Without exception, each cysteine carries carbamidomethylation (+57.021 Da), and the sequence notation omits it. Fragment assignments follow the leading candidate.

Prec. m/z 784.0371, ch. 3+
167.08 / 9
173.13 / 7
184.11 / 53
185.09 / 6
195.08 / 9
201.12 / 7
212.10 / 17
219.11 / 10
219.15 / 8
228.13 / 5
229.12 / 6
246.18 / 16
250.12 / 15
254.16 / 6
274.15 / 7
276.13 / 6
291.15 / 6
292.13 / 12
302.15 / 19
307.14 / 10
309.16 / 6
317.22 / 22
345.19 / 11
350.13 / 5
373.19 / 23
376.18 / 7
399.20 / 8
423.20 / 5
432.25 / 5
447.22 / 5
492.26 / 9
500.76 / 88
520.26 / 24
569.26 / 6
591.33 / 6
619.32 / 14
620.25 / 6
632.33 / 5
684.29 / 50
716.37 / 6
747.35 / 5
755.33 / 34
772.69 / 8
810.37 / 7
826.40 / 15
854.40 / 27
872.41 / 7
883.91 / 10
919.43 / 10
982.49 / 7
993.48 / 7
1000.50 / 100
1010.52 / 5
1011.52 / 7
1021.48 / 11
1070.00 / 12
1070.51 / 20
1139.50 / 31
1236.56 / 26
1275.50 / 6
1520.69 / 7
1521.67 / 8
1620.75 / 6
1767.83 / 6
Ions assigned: y2 +VK (246.18), y3 +A (317.22), y4 +D (432.25), y6 +AE (632.33), y7 +D (747.35), y9 +PR (1000.50), y9^2+ (500.76), y13 (1520.69), y14^2+ +V (810.37), y15^2+ +F (883.91), y16^2+ +A (919.43), y18^2+ +GF (1021.48), y19^2+ +P (1070.00), b2 +NP (212.10), b3 +P (309.16), y9-H2O (982.49), b2-NH3 (195.08), b3-H2O (291.15), b3-NH3 (292.13), a2 (184.11), int(VE-CO) (201.12), int(FA) (219.11), int(VE) (229.12), int(PR) (254.16), int(GFA) (276.13), int(PGF) (302.15), int(PGFA) (373.19), int(FVE) (376.18), int(PPGF) (399.20), int(GFAF) (423.20), int(AFVE) (447.22), int(PGFAF) (520.26), int(PRDAE) (569.26), int(PGFAFV) (619.32), int(PRDAED) (684.29), y19^2+ isotope (1070.51)
Proposed peptides: {"NPPGFAFVEFEDPRDAEDAVK": 0.99}
Elemental formula: C106H152N26O35
Monoisotopic mass: 2349.0913 Da
Mass error: -0.8 ppm
Backbone bonds with an ion: 12 of 20
Protein: Splicing factor, arginine/serine-rich 7 (srsf7a, A0A8C4HK35)
Position in protein: 50-70
Taxon: Dicentrarchus labrax
Order taken from the database: N1-P2, G4-F5, E9-D12, P13-R14, A16-E17, V20-K21

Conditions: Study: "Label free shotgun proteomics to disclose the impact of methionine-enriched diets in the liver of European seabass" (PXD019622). Biological source: Dicentrarchus labrax. The sample: material: liver; time: 85 days of feeding. Proteins were digested with trypsin. MS/MS acquired on Q Exactive.